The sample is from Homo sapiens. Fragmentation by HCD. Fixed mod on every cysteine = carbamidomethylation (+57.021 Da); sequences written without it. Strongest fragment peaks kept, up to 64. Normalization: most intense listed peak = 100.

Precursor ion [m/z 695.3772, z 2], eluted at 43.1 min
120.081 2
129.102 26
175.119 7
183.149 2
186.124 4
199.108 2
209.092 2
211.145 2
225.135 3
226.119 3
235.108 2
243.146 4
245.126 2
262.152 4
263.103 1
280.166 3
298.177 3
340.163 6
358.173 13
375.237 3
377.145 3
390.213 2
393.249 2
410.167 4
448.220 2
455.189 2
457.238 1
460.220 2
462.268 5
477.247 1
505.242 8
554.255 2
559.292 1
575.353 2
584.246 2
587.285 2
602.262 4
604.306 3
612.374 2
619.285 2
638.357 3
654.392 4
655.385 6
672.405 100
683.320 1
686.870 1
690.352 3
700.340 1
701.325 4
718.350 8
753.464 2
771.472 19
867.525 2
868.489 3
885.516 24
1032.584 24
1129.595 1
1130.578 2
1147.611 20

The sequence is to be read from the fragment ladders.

Precursor m/z 695.3772 at 2+ works out to 1388.740 Da neutral mass.

For the y series, read from the C-terminus and start from water plus a proton (19.018):
y1 175.119: +156.101 = R
y2 262.152: +87.033 = S
y3 375.237: +113.085 = L/I
y4 462.268: +87.031 = S
y5 575.353: +113.085 = L/I
y6 672.405: +97.052 = P
y7 771.472: +99.067 = V
y8 885.516: +114.044 = N
y9 1032.584: +147.068 = F
y10 1147.611: +115.027 = D
Last y ion to MH+: 242.14 = a gap consistent with E + L/I, or K + N

b series, read from the N-terminus, beginning at a proton (1.007):
b? 243.146: +242.139 = a gap consistent with E + L/I, or K + N
b? 358.173: +115.027 = D
b? 505.242: +147.069 = F
b? 619.285: +114.043 = N
b? 718.350: +99.065 = V

Reading, N- to C-terminus: {242.139}DFNVPLSLSR (unresolved stretches are given as masses). I and L are not distinguished.

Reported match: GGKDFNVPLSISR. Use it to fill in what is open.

- GGK: calculated 242.138, observed 242.139
Whole peptide: calculated 1388.741 Da, measured 1388.740.

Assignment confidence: 0.99
Annotation: {"immonium F": 120.081, "y1": 175.119, "PL-CO internal": 183.149, "GK internal": 186.124, "PL internal": 211.145, "b3-H2O": 225.135, "b3-NH3": 226.119, "DF-CO internal": 235.108, "b3": 243.146, "y2-NH3": 245.126, "y2": 262.152, "DF internal": 263.103, "PLS-H2O internal": 280.166, "PLS internal": 298.177, "b4-H2O": 340.163, "b4": 358.173, "y3": 375.237, "DFN internal": 377.145, "GKDF internal": 448.220, "y4": 462.268, "a5": 477.247, "b5": 505.242, "y5": 575.353, "b6-NH3": 602.262, "b6": 619.285, "y11^2": 638.357, "y6-H2O": 654.392, "y6-NH3": 655.385, "y6": 672.405, "precursor-NH3^2": 686.870, "b7-H2O": 700.340, "b7-NH3": 701.325, "b7": 718.350, "y7-H2O": 753.464, "y7": 771.472, "y8-NH3": 868.489, "y8": 885.516, "y9": 1032.584, "y10-H2O": 1129.595, "y10-NH3": 1130.578, "y10": 1147.611}